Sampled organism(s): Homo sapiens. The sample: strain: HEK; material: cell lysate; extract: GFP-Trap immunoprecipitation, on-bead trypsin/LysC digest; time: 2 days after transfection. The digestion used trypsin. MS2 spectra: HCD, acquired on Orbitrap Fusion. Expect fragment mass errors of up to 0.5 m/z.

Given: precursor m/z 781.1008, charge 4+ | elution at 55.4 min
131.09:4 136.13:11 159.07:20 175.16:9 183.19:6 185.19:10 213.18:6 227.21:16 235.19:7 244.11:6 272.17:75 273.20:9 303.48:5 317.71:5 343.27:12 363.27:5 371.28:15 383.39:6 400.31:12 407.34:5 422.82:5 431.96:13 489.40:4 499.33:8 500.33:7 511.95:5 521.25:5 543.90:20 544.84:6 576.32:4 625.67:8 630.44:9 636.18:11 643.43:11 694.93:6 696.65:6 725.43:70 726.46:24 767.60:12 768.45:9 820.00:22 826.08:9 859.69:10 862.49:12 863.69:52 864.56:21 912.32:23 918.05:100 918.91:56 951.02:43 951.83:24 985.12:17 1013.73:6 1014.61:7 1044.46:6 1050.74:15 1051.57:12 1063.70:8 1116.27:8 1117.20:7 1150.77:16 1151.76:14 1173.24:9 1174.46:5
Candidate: TGLVYDQNMMNHCNLWDSHHPEVPQR
Chance of being right: 0.90
Protein: Protein deacetylase HDAC6 (HDAC6, Q9UBN7); Residues: 481-506; Precursor neutral mass: 3120.374 Da
Ion assignments:
131.09 4 a2
136.13 11 immonium Y
159.07 20 ?
175.16 9 y1
183.19 6 ?
185.19 10 ?
213.18 6 ?
227.21 16 ?
235.19 7 ?
244.11 6 a3
272.17 75 b3
273.20 9 ?
303.48 5 ?
317.71 5 ?
343.27 12 a4
363.27 5 y6²⁺
371.28 15 b4
383.39 6 ?
400.31 12 y3
407.34 5 ?
422.82 5 ?
431.96 13 y7²⁺
489.40 4 ?
499.33 8 y4
500.33 7 ?
511.95 5 ?
521.25 5 ?
543.90 20 y9²⁺
544.84 6 ?
576.32 4 ?
625.67 8 ?
630.44 9 ?
636.18 11 ?
643.43 11 ?
694.93 6 ?
696.65 6 ?
725.43 70 y6
726.46 24 y6 13C
767.60 12 ?
768.45 9 ?
820.00 22 ?
826.08 9 ?
859.69 10 y14²⁺
862.49 12 y7
863.69 52 y21³⁺
864.56 21 ?
912.32 23 ?
918.05 100 y22³⁺
918.91 56 ?
951.02 43 y23³⁺
951.83 24 ?
985.12 17 y16²⁺
1013.73 6 ?
1014.61 7 ?
1044.46 6 ?
1050.74 15 y17²⁺
1051.57 12 ?
1063.70 8 ?
1116.27 8 y18²⁺
1117.20 7 ?
1150.77 16 ?
1151.76 14 ?
1173.24 9 y19²⁺
1174.46 5 ?